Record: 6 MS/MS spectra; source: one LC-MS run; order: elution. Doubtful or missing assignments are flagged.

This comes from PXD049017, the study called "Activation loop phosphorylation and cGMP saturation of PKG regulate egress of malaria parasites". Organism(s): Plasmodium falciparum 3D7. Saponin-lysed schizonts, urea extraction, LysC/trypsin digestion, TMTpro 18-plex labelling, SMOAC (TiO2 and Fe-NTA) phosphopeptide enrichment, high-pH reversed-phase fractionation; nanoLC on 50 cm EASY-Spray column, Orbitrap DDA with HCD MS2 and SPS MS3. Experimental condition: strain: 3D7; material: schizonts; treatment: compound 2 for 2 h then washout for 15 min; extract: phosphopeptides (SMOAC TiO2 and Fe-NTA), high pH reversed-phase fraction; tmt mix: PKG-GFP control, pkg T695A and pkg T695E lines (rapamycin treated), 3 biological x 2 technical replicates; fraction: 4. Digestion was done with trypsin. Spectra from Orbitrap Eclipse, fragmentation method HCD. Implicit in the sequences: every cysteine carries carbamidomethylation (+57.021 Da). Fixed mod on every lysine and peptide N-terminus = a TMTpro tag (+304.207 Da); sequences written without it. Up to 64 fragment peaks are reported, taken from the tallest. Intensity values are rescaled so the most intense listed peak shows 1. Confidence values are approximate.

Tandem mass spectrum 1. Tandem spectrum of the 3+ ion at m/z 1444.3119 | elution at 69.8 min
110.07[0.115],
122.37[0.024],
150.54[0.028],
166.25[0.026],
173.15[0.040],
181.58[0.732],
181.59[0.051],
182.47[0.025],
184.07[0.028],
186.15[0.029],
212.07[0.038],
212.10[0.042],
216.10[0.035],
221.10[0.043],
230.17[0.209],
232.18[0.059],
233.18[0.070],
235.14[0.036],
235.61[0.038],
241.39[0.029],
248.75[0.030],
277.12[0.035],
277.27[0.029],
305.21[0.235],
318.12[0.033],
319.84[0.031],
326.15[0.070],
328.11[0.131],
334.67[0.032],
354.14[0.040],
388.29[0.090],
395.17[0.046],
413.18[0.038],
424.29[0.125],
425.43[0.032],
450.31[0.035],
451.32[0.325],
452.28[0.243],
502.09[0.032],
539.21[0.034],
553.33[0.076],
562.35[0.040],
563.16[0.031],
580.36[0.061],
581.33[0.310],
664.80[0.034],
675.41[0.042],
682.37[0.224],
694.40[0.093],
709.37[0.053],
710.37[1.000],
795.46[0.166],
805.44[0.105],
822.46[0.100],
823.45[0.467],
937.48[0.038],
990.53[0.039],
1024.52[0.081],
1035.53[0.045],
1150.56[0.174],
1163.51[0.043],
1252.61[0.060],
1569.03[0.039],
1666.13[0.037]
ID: FEEIPDDPNNSLDNTENSEHM[Oxidation]NTNNNSDQNEK as its M+1 isotope (0.60); FEEIPDDPNNSLDNTENSEHM[Oxidation]NTN[Deamidated]NNSDQNEK (0.10)
Annotated peaks (first sequence):
110.07[0.115] (H immonium),
122.37[0.024] (?),
150.54[0.028] (?),
166.25[0.026] (?),
173.15[0.040] (?),
181.58[0.732] (?),
181.59[0.051] (?),
182.47[0.025] (?),
184.07[0.028] (?),
186.15[0.029] (?),
212.07[0.038] (?),
212.10[0.042] (PN internal),
216.10[0.035] (NT internal),
221.10[0.043] (?),
230.17[0.209] (?),
232.18[0.059] (?),
233.18[0.070] (?),
235.14[0.036] (?),
235.61[0.038] (?),
241.39[0.029] (?),
248.75[0.030] (?),
277.12[0.035] (?),
277.27[0.029] (?),
305.21[0.235] (cleaved tag),
318.12[0.033] (?),
319.84[0.031] (?),
326.15[0.070] (PNN internal),
328.11[0.131] (PDD internal),
334.67[0.032] (?),
354.14[0.040] (SEH internal),
388.29[0.090] (?),
395.17[0.046] (?),
413.18[0.038] (PNNS internal),
424.29[0.125] (a1),
425.43[0.032] (?),
450.31[0.035] (?),
451.32[0.325] (y1),
452.28[0.243] (b1),
502.09[0.032] (?),
539.21[0.034] (PDDPN internal),
553.33[0.076] (a2),
562.35[0.040] (y2-H2O),
563.16[0.031] (?),
580.36[0.061] (y2),
581.33[0.310] (b2),
664.80[0.034] (?),
675.41[0.042] (?),
682.37[0.224] (a3),
694.40[0.093] (y3),
709.37[0.053] (?),
710.37[1.000] (b3),
795.46[0.166] (a4),
805.44[0.105] (b4-H2O),
822.46[0.100] (y4),
823.45[0.467] (b4),
937.48[0.038] (y5),
990.53[0.039] (?),
1024.52[0.081] (y6),
1035.53[0.045] (b6),
1150.56[0.174] (b7),
1163.51[0.043] (?),
1252.61[0.060] (y8),
1569.03[0.039] (?),
1666.13[0.037] (?)

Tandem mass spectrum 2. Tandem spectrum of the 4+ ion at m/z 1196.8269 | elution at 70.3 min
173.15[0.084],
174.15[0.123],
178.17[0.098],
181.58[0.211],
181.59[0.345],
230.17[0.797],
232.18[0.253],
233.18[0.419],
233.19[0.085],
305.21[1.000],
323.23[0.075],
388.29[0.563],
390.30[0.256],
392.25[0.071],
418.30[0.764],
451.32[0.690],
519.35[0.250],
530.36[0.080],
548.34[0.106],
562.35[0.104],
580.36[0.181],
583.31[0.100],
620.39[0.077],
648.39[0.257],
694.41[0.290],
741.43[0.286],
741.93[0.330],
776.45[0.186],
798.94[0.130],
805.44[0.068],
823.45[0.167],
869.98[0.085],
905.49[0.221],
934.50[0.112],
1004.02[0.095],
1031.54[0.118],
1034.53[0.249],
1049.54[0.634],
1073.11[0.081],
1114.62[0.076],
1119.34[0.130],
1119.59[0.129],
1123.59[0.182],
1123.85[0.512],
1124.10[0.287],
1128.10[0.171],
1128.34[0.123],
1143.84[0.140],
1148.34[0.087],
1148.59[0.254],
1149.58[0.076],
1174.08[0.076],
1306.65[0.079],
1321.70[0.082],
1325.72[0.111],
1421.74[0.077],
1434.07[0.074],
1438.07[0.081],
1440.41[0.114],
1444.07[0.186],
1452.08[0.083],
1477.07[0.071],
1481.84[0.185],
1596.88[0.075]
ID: LTEQEENGTKES[Phospho]S[Phospho]EET[Phospho]KDDKPEENEK (0.90)
Elemental formula: C161[13C]35H323N38[15N]10O81P3
Annotated peaks:
173.15[0.084] (?),
174.15[0.123] (?),
178.17[0.098] (?),
181.58[0.211] (?),
181.59[0.345] (?),
230.17[0.797] (?),
232.18[0.253] (?),
233.18[0.419] (?),
233.19[0.085] (?),
305.21[1.000] (cleaved tag),
323.23[0.075] (?),
388.29[0.563] (?),
390.30[0.256] (a1),
392.25[0.071] (?),
418.30[0.764] (b1),
451.32[0.690] (y1),
519.35[0.250] (b2),
530.36[0.080] (KP internal),
548.34[0.106] (KD internal),
562.35[0.104] (y2-H2O),
580.36[0.181] (y2),
583.31[0.100] (?),
620.39[0.077] (a3),
648.39[0.257] (b3),
694.41[0.290] (y3),
741.43[0.286] (y7++),
741.93[0.330] (y7++ isotope),
776.45[0.186] (b4),
798.94[0.130] (y8++),
805.44[0.068] (y4-H2O),
823.45[0.167] (y4),
869.98[0.085] (b10++),
905.49[0.221] (b5),
934.50[0.112] (b11++),
1004.02[0.095] (?),
1031.54[0.118] (y6-H2O),
1034.53[0.249] (b6),
1049.54[0.634] (y6),
1073.11[0.081] (?),
1114.62[0.076] (?),
1119.34[0.130] (?),
1119.59[0.129] (?),
1123.59[0.182] (?),
1123.85[0.512] (?),
1124.10[0.287] (?),
1128.10[0.171] (?),
1128.34[0.123] (?),
1143.84[0.140] (?),
1148.34[0.087] (?),
1148.59[0.254] (?),
1149.58[0.076] (?),
1174.08[0.076] (?),
1306.65[0.079] (b9),
1321.70[0.082] (?),
1325.72[0.111] (?),
1421.74[0.077] (?),
1434.07[0.074] (?),
1438.07[0.081] (?),
1440.41[0.114] (?),
1444.07[0.186] (?),
1452.08[0.083] (?),
1477.07[0.071] (?),
1481.84[0.185] (y7),
1596.88[0.075] (y8)

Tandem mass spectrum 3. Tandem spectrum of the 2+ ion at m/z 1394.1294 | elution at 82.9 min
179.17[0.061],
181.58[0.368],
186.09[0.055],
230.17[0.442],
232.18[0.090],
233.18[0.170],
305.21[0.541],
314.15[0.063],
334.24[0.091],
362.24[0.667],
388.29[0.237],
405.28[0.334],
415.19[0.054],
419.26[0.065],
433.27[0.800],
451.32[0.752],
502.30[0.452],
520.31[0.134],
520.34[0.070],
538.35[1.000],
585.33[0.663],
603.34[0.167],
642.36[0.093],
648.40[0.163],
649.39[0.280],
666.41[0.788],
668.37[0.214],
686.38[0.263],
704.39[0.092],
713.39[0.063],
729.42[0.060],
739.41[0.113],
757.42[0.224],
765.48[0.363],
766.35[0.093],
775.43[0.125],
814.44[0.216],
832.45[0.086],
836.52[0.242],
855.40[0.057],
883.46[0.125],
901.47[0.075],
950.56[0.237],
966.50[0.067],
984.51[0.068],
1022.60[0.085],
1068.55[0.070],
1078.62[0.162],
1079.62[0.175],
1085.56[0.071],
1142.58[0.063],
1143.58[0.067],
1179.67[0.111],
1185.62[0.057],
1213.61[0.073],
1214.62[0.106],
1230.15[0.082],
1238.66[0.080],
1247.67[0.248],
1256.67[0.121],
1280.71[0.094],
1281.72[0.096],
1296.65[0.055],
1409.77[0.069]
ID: GAST[Phospho]TAGS[Phospho]T[Phospho]TGATTGANAVQSK (0.25); GAST[Phospho]TAGS[Phospho]TT[Phospho]GATTGANAVQSK (0.25); GAS[Phospho]TTAGS[Phospho]T[Phospho]TGATTGANAVQSK (0.10); GAST[Phospho]TAGST[Phospho]T[Phospho]GATTGANAVQSK (0.10)
Annotated peaks (first sequence):
179.17[0.061] (?),
181.58[0.368] (?),
186.09[0.055] (AN internal),
230.17[0.442] (?),
232.18[0.090] (?),
233.18[0.170] (?),
305.21[0.541] (cleaved tag),
314.15[0.063] (GANA internal),
334.24[0.091] (a1),
362.24[0.667] (b1),
388.29[0.237] (?),
405.28[0.334] (a2),
415.19[0.054] (?),
419.26[0.065] (?),
433.27[0.800] (b2),
451.32[0.752] (y1),
502.30[0.452] (b3-H2O),
520.31[0.134] (b3),
520.34[0.070] (y2-H2O),
538.35[1.000] (y2),
585.33[0.663] (?),
603.34[0.167] (b4-H3PO4),
642.36[0.093] (?),
648.40[0.163] (y3-H2O),
649.39[0.280] (y3-NH3),
666.41[0.788] (y3),
668.37[0.214] (?),
686.38[0.263] (?),
704.39[0.092] (b5-H3PO4),
713.39[0.063] (?),
729.42[0.060] (?),
739.41[0.113] (?),
757.42[0.224] (?),
765.48[0.363] (y4),
766.35[0.093] (?),
775.43[0.125] (b6-H3PO4),
814.44[0.216] (?),
832.45[0.086] (b7-H3PO4),
836.52[0.242] (y5),
855.40[0.057] (b6-H2O),
883.46[0.125] (?),
901.47[0.075] (?),
950.56[0.237] (y6),
966.50[0.067] (?),
984.51[0.068] (?),
1022.60[0.085] (?),
1068.55[0.070] (?),
1078.62[0.162] (y8),
1079.62[0.175] (y8 isotope),
1085.56[0.071] (?),
1142.58[0.063] (?),
1143.58[0.067] (?),
1179.67[0.111] (y9),
1185.62[0.057] (?),
1213.61[0.073] (?),
1214.62[0.106] (?),
1230.15[0.082] (?),
1238.66[0.080] (?),
1247.67[0.248] (?),
1256.67[0.121] (?),
1280.71[0.094] (y10),
1281.72[0.096] (y10 isotope),
1296.65[0.055] (?),
1409.77[0.069] (?)

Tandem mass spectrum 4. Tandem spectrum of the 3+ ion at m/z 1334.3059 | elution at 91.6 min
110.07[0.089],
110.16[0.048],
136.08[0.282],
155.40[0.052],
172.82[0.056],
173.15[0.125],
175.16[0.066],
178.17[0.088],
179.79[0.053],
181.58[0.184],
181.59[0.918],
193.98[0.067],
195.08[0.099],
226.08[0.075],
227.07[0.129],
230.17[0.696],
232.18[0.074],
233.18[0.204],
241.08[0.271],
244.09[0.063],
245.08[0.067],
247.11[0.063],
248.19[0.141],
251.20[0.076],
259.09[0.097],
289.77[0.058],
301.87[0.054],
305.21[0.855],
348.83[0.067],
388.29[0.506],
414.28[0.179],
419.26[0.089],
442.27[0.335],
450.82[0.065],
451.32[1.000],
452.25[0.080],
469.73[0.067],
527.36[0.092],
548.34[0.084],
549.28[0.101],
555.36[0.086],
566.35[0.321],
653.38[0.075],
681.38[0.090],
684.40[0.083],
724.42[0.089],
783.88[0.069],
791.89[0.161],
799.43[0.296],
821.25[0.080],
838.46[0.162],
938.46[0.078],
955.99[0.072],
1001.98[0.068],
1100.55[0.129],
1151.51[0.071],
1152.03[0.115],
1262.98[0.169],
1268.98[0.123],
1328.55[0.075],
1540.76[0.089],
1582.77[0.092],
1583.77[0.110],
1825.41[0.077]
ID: HLEDLERSNS[Phospho]DIYS[Phospho]ESQKFDNASDK as its M+1 isotope (0.20); HLEDLERSNS[Phospho]DIYSES[Phospho]QKFDNASDK as its M+1 isotope (0.15); HLEDLERS[Phospho]NSDIYS[Phospho]ESQKFDNASDK as its M+1 isotope (0.15); HLEDLERSNS[Phospho]DIY[Phospho]SESQKFDNASDK as its M+1 isotope (0.10)
Annotated peaks (first sequence):
110.07[0.089] (H immonium),
110.16[0.048] (?),
136.08[0.282] (Y immonium),
155.40[0.052] (?),
172.82[0.056] (?),
173.15[0.125] (?),
175.16[0.066] (?),
178.17[0.088] (?),
179.79[0.053] (?),
181.58[0.184] (?),
181.59[0.918] (?),
193.98[0.067] (?),
195.08[0.099] (?),
226.08[0.075] (?),
227.07[0.129] (?),
230.17[0.696] (?),
232.18[0.074] (?),
233.18[0.204] (?),
241.08[0.271] (?),
244.09[0.063] (?),
245.08[0.067] (?),
247.11[0.063] (?),
248.19[0.141] (?),
251.20[0.076] (?),
259.09[0.097] (?),
289.77[0.058] (?),
301.87[0.054] (?),
305.21[0.855] (cleaved tag),
348.83[0.067] (?),
388.29[0.506] (?),
414.28[0.179] (a1),
419.26[0.089] (?),
442.27[0.335] (b1),
450.82[0.065] (?),
451.32[1.000] (y1),
452.25[0.080] (?),
469.73[0.067] (?),
527.36[0.092] (a2),
548.34[0.084] (y2-H2O),
549.28[0.101] (?),
555.36[0.086] (b2),
566.35[0.321] (y2),
653.38[0.075] (y3),
681.38[0.090] (?),
684.40[0.083] (b3),
724.42[0.089] (y4),
783.88[0.069] (?),
791.89[0.161] (b11-H3PO4++),
799.43[0.296] (b4),
821.25[0.080] (?),
838.46[0.162] (y5),
938.46[0.078] (?),
955.99[0.072] (?),
1001.98[0.068] (?),
1100.55[0.129] (y7),
1151.51[0.071] (?),
1152.03[0.115] (?),
1262.98[0.169] (?),
1268.98[0.123] (?),
1328.55[0.075] (?),
1540.76[0.089] (?),
1582.77[0.092] (b11-H3PO4),
1583.77[0.110] (b11-H3PO4 isotope),
1825.41[0.077] (?)

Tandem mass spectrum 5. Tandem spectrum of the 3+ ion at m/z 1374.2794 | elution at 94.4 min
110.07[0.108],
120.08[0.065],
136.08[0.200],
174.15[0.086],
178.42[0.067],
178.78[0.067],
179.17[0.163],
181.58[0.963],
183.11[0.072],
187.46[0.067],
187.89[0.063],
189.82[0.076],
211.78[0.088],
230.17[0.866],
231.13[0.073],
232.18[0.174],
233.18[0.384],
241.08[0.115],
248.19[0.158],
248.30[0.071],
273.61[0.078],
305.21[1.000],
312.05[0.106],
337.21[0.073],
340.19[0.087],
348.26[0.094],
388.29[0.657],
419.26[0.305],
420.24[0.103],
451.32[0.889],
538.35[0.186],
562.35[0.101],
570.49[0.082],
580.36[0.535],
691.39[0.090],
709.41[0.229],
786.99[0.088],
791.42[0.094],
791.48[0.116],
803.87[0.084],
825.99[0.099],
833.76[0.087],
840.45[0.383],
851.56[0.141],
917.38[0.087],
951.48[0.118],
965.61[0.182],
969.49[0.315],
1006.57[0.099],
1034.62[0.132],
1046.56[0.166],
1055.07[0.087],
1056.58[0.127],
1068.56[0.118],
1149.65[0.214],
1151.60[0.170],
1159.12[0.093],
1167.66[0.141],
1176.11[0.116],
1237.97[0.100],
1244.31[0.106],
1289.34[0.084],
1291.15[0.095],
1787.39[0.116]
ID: NKNS[Phospho]DKS[Phospho]ET[Phospho]NDEEEVT[Phospho]VEMEEK (0.90)
Elemental formula: C134[13C]28H270N32[15N]8O72P4S | Protein: Uncharacterized protein (PF3D7_0822900, Q8IB63) | Taxon: Plasmodium falciparum
Annotated peaks:
110.07[0.108] (?),
120.08[0.065] (?),
136.08[0.200] (?),
174.15[0.086] (?),
178.42[0.067] (?),
178.78[0.067] (?),
179.17[0.163] (?),
181.58[0.963] (?),
183.11[0.072] (?),
187.46[0.067] (?),
187.89[0.063] (?),
189.82[0.076] (?),
211.78[0.088] (?),
230.17[0.866] (?),
231.13[0.073] (?),
232.18[0.174] (?),
233.18[0.384] (?),
241.08[0.115] (?),
248.19[0.158] (?),
248.30[0.071] (?),
273.61[0.078] (?),
305.21[1.000] (cleaved tag),
312.05[0.106] (?),
337.21[0.073] (?),
340.19[0.087] (?),
348.26[0.094] (?),
388.29[0.657] (?),
419.26[0.305] (b1),
420.24[0.103] (?),
451.32[0.889] (y1),
538.35[0.186] (?),
562.35[0.101] (y2-H2O),
570.49[0.082] (?),
580.36[0.535] (y2),
691.39[0.090] (y3-H2O),
709.41[0.229] (y3),
786.99[0.088] (?),
791.42[0.094] (?),
791.48[0.116] (b6-H3PO4++),
803.87[0.084] (y10++),
825.99[0.099] (?),
833.76[0.087] (?),
840.45[0.383] (y4),
851.56[0.141] (b2),
917.38[0.087] (?),
951.48[0.118] (y5-H2O),
965.61[0.182] (b3),
969.49[0.315] (y5),
1006.57[0.099] (?),
1034.62[0.132] (b4-H3PO4),
1046.56[0.166] (?),
1055.07[0.087] (?),
1056.58[0.127] (?),
1068.56[0.118] (y6),
1149.65[0.214] (b5-H3PO4),
1151.60[0.170] (y7-H3PO4),
1159.12[0.093] (?),
1167.66[0.141] (?),
1176.11[0.116] (?),
1237.97[0.100] (?),
1244.31[0.106] (?),
1289.34[0.084] (?),
1291.15[0.095] (?),
1787.39[0.116] (?)

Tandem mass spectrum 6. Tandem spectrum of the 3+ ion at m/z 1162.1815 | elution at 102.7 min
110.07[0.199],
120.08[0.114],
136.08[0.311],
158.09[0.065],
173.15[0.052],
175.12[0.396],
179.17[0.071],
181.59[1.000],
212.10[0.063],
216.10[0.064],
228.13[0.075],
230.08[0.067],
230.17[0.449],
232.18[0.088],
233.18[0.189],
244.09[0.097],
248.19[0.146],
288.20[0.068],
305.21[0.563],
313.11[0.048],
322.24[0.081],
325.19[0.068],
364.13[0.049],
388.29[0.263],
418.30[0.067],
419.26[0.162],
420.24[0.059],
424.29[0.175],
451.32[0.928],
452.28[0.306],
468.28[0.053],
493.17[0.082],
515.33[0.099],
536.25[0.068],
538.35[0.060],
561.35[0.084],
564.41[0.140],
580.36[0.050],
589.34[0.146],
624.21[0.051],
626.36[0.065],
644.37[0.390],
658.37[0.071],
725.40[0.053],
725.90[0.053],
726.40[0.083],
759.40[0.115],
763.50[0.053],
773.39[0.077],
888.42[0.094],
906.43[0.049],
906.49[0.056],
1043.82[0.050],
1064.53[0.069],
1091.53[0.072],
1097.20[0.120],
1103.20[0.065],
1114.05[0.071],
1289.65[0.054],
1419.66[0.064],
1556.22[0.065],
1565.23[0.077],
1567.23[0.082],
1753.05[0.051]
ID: FHS[Phospho]DDS[Phospho]NEFNYVDEKEDENLIR as its M+1 isotope (0.45); FHS[Phospho]DDSNEFNY[Phospho]VDEKEDENLIR as its M+1 isotope (0.25); FHSDDS[Phospho]NEFNY[Phospho]VDEKEDENLIR as its M+1 isotope (0.25)
Protein: WD repeat-containing protein, putative (PF3D7_1224400, Q8I5H3) | Taxon: Plasmodium falciparum
Annotated peaks (first sequence):
110.07[0.199] (H immonium),
120.08[0.114] (F immonium),
136.08[0.311] (Y immonium),
158.09[0.065] (y1-NH3),
173.15[0.052] (?),
175.12[0.396] (y1),
179.17[0.071] (?),
181.59[1.000] (?),
212.10[0.063] (?),
216.10[0.064] (?),
228.13[0.075] (?),
230.08[0.067] (?),
230.17[0.449] (?),
232.18[0.088] (?),
233.18[0.189] (?),
244.09[0.097] (?),
248.19[0.146] (?),
288.20[0.068] (y2),
305.21[0.563] (cleaved tag),
313.11[0.048] (?),
322.24[0.081] (?),
325.19[0.068] (?),
364.13[0.049] (?),
388.29[0.263] (?),
418.30[0.067] (?),
419.26[0.162] (?),
420.24[0.059] (?),
424.29[0.175] (a1),
451.32[0.928] (?),
452.28[0.306] (b1),
468.28[0.053] (?),
493.17[0.082] (?),
515.33[0.099] (y4),
536.25[0.068] (?),
538.35[0.060] (?),
561.35[0.084] (a2),
564.41[0.140] (?),
580.36[0.050] (?),
589.34[0.146] (b2),
624.21[0.051] (?),
626.36[0.065] (y5-H2O),
644.37[0.390] (y5),
658.37[0.071] (b3-H3PO4),
725.40[0.053] (y9++),
725.90[0.053] (y9++ isotope),
726.40[0.083] (y9++ 2nd isotope),
759.40[0.115] (y6),
763.50[0.053] (?),
773.39[0.077] (b4-H3PO4),
888.42[0.094] (b5-H3PO4),
906.43[0.049] (?),
906.49[0.056] (?),
1043.82[0.050] (?),
1064.53[0.069] (?),
1091.53[0.072] (?),
1097.20[0.120] (?),
1103.20[0.065] (?),
1114.05[0.071] (?),
1289.65[0.054] (?),
1419.66[0.064] (?),
1556.22[0.065] (?),
1565.23[0.077] (?),
1567.23[0.082] (?),
1753.05[0.051] (?)